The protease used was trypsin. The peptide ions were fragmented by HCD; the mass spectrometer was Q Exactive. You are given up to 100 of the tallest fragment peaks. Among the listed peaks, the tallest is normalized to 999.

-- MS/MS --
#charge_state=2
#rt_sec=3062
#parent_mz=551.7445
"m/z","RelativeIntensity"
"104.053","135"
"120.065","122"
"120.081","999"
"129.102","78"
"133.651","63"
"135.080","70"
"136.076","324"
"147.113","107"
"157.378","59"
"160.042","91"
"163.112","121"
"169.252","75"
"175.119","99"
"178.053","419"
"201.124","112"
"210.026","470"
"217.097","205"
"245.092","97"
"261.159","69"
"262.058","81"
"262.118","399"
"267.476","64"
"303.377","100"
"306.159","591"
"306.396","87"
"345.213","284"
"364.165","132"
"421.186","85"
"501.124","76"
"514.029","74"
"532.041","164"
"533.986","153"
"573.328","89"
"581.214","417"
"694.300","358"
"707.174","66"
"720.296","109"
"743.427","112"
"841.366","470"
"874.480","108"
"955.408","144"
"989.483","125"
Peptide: FNFLC(+57.02)DMR
Probability correct: 99%
PTMs: carbamidomethylation on C5 | Chemical formula: C48H71N13O13S2 | Error: +0.8 ppm | Bond coverage: 7 of 7 | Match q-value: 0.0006 | Observed mass: 1101.474 Da
What each peak is: y1 175.119, y2 306.159, y3 421.186, y4 581.214, y5 694.300, y6 841.366, y7 955.408, b2 262.118, b2-NH3 245.092, int(FL) 261.159, immonium M 104.053, immonium F 120.081